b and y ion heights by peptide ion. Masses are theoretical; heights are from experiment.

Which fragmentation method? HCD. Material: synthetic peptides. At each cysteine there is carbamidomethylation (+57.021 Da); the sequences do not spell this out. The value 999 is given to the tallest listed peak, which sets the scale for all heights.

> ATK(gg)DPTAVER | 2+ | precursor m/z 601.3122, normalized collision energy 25
mass=173.092, height=50 [b2]
mass=175.119, height=60 [y1]
mass=304.162, height=110 [y2]
mass=403.230, height=70 [y3]
mass=415.230, height=240 [b3]
mass=474.267, height=60 [y4]
mass=515.270, height=839 [y8^2]
mass=530.257, height=320 [b4]
mass=565.794, height=300 [y9^2]
mass=575.315, height=30 [y5]
mass=672.367, height=999 [y6]
mass=728.357, height=40 [b6]
mass=787.394, height=719 [y7]
mass=799.394, height=40 [b7]
mass=898.463, height=70 [b8]
mass=1027.505, height=50 [b9]
mass=1029.532, height=140 [y8]

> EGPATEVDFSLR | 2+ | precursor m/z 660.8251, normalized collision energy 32
mass=175.119, height=170 [y1]
mass=187.071, height=60 [b2]
mass=284.124, height=120 [b3]
mass=288.203, height=50 [y2]
mass=355.161, height=40 [b4]
mass=375.235, height=140 [y3]
mass=456.209, height=40 [b5]
mass=522.303, height=559 [y4]
mass=567.793, height=290 [y10^2]
mass=585.251, height=10 [b6]
mass=596.304, height=30 [y11^2]
mass=637.330, height=609 [y5]
mass=736.399, height=739 [y6]
mass=865.441, height=919 [y7]
mass=966.489, height=999 [y8]
mass=1037.526, height=330 [y9]
mass=1134.579, height=60 [y10]

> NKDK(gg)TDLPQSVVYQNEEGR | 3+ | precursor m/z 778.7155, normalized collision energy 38
mass=175.119, height=110 [y1]
mass=181.095, height=50 [y3^2]
mass=232.140, height=200 [y2]
mass=243.145, height=70 [b2]
mass=358.172, height=90 [b3]
mass=361.183, height=130 [y3]
mass=366.667, height=20 [y6^2]
mass=465.238, height=30 [b7^2]
mass=490.226, height=80 [y4]
mass=513.764, height=30 [b8^2]
mass=577.794, height=20 [b9^2]
mass=600.310, height=70 [b4]
mass=604.269, height=310 [y5]
mass=621.310, height=40 [b10^2]
mass=701.358, height=50 [b5]
mass=703.339, height=20 [y12^2]
mass=732.327, height=320 [y6]
mass=816.385, height=120 [b6]
mass=817.394, height=40 [y14^2]
mass=895.390, height=999 [y7]
mass=929.469, height=390 [b7]
mass=994.459, height=829 [y8]
mass=1093.527, height=200 [y9]
mass=1180.559, height=420 [y10]
mass=1308.618, height=100 [y11]
mass=1405.671, height=90 [y12]

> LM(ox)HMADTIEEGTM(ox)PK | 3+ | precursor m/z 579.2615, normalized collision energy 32
mass=147.113, height=150 [y1]
mass=244.166, height=629 [y2]
mass=261.127, height=40 [b2]
mass=275.139, height=40 [y5^2]
mass=358.149, height=70 [b6^2]
mass=391.201, height=170 [y3]
mass=398.186, height=160 [b3]
mass=408.673, height=240 [b7^2]
mass=465.215, height=30 [b8^2]
mass=492.249, height=130 [y4]
mass=529.226, height=130 [b4]
mass=529.736, height=40 [b9^2]
mass=549.270, height=799 [y5]
mass=600.263, height=170 [b5]
mass=678.313, height=679 [y6]
mass=715.290, height=290 [b6]
mass=738.329, height=40 [y13^2]
mass=807.355, height=999 [y7]
mass=816.338, height=849 [b7]
mass=920.439, height=50 [y8]
mass=929.422, height=180 [b8]
mass=1058.464, height=100 [b9]

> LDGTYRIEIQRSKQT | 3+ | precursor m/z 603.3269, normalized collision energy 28
mass=120.066, height=70 [y1]
mass=229.118, height=270 [b2]
mass=248.124, height=50 [y2]
mass=286.140, height=30 [b3]
mass=387.187, height=10 [b4]
mass=430.751, height=50 [y7^2]
mass=474.743, height=20 [b8^2]
mass=619.352, height=20 [y5]
mass=629.865, height=20 [y10^2]
mass=673.365, height=20 [b11^2]
mass=706.352, height=10 [b6]
mass=711.397, height=100 [y11^2]
mass=747.411, height=40 [y6]
mass=761.920, height=70 [y12^2]
mass=780.928, height=420 [b13^2]
mass=790.431, height=979 [y13^2]
mass=844.958, height=90 [b14^2]
mass=847.945, height=999 [y14^2]
mass=860.495, height=30 [y7]
mass=948.479, height=40 [b8]
mass=989.537, height=10 [y8]

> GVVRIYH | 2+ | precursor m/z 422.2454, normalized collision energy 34
mass=156.077, height=999 [y1]
mass=157.097, height=100 [b2]
mass=206.637, height=30 [b4^2]
mass=319.140, height=140 [y2]
mass=344.200, height=60 [y5^2]
mass=393.735, height=60 [y6^2]
mass=412.267, height=470 [b4]
mass=432.224, height=30 [y3]
mass=525.351, height=240 [b5]
mass=588.325, height=120 [y4]
mass=687.394, height=360 [y5]
mass=688.414, height=440 [b6]

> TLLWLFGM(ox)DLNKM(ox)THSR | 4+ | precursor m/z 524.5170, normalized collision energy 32
mass=175.119, height=80 [y1]
mass=215.139, height=889 [b2]
mass=262.151, height=60 [y2]
mass=328.223, height=140 [b3]
mass=388.198, height=20 [y6^2]
mass=399.210, height=70 [y3]
mass=422.197, height=10 [y10^3]
mass=441.204, height=60 [y11^3]
mass=445.219, height=50 [y7^2]
mass=490.227, height=170 [y12^3]
mass=500.258, height=90 [y4]
mass=501.761, height=70 [y8^2]
mass=514.302, height=50 [b4]
mass=527.922, height=140 [y13^3]
mass=559.275, height=90 [y9^2]
mass=589.948, height=40 [y14^3]
mass=627.386, height=20 [b5]
mass=632.792, height=90 [y10^2]
mass=647.293, height=60 [y5]
mass=661.303, height=599 [y11^2]
mass=665.338, height=20 [y16^3]
mass=734.837, height=999 [y12^2]
mass=775.388, height=30 [y6]
mass=791.379, height=739 [y13^2]
mass=884.419, height=100 [y14^2]
mass=889.431, height=50 [y7]
mass=1002.515, height=20 [y8]
mass=1117.542, height=20 [y9]
mass=1321.599, height=10 [y11]

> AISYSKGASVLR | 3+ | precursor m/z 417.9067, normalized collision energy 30
mass=175.119, height=559 [y1]
mass=185.128, height=250 [b2]
mass=272.160, height=20 [b3]
mass=288.203, height=60 [y2]
mass=365.732, height=200 [y7^2]
mass=387.271, height=100 [y3]
mass=409.248, height=579 [y8^2]
mass=474.303, height=519 [y4]
mass=490.780, height=180 [y9^2]
mass=534.296, height=919 [y10^2]
mass=539.301, height=40 [b11^2]
mass=590.838, height=30 [y11^2]
mass=602.362, height=999 [y6]
mass=650.351, height=20 [b6]
mass=817.489, height=370 [y8]

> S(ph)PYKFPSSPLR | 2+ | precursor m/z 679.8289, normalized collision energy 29
mass=175.119, height=70 [y1]
mass=265.058, height=10 [b2]
mass=328.690, height=10 [y6^2]
mass=385.256, height=40 [y3]
mass=402.224, height=20 [y7^2]
mass=428.122, height=110 [b3]
mass=466.272, height=250 [y8^2]
mass=472.288, height=30 [y4]
mass=547.803, height=140 [y9^2]
mass=556.217, height=50 [b4]
mass=559.320, height=50 [y5]
mass=596.330, height=350 [y10^2]
mass=656.373, height=999 [y6]
mass=703.285, height=60 [b5]
mass=803.441, height=759 [y7]
mass=931.536, height=669 [y8]
mass=1094.599, height=40 [y9]